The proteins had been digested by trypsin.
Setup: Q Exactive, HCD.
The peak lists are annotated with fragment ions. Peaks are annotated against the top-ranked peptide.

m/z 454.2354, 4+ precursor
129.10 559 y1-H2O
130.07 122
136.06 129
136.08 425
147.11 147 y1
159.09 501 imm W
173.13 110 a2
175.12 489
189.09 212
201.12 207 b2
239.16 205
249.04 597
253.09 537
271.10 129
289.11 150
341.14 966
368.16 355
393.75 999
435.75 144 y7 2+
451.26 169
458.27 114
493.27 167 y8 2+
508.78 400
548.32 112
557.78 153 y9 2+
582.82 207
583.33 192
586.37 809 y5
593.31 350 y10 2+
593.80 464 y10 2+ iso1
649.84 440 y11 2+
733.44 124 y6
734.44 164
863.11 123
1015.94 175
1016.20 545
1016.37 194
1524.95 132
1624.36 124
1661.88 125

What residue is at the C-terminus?
Lysine [K].

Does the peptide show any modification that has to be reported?
Negative.

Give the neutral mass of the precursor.
Multiplying (m/z − 1.00728) by 4 gives a neutral mass of 1812.912 Da.

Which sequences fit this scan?
* LSEWLAEDHFPSVRK, probability 0.99

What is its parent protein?
Uncharacterized protein (CCNA_00236, A0A0H3C339), residues 314 to 328.

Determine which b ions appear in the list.
b2.

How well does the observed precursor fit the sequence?
The calculated m/z comes out at 454.2362, for an error of -1.9 ppm.